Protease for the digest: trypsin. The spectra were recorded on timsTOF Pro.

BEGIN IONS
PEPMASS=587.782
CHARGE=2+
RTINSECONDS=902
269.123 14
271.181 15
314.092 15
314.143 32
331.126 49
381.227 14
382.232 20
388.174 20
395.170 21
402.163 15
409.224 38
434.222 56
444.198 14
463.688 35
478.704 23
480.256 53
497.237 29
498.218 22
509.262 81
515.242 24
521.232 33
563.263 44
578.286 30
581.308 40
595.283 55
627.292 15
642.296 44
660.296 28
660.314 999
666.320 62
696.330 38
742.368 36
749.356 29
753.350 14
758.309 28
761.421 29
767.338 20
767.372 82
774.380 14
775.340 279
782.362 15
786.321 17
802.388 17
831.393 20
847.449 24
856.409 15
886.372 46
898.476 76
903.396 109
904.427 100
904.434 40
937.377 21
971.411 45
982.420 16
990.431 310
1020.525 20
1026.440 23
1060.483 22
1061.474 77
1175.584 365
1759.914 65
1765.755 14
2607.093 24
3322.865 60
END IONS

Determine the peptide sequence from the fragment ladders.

With m/z 587.782 and charge 2+, the precursor has a neutral mass of 1173.549 Da.

y series (read from the C-terminus; start 19.018, water plus a proton):
y(n) 434.222: +415.204 = an unresolved gap
y(n) 563.263: +129.041 = E
y(n) 660.314: +97.051 = P
y(n) 775.340: +115.026 = D
y(n) 903.396: +128.056 = Q
y(n) 990.431: +87.035 = S
y(n) 1061.474: +71.043 = A
Interval from the last y ion to the full peptide (MH+): 113.08 = L/I

These singly charged ions give only part of the sequence: LASQDPE<415.204>. L is written for L/I.

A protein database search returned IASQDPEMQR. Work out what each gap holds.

MQR weighs 415.200, for the gap of 415.204.
Peptide mass: 1173.545 Da (calculated).

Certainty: secure
Fragment matches: 331.126 is internal SQD, 388.174 is y6^2+, 402.163 is internal ASQD, 434.222 is y3, 497.237 is b5-18, 498.218 is b5-17, 515.242 is b5, 563.263 is y4, 595.283 is b6-17, 642.296 is y5-18, 660.314 is y5, 758.309 is y6-17, 775.340 is y6, 886.372 is y7-17, 903.396 is y7, 982.420 is b9-18, 990.431 is y8, 1061.474 is y9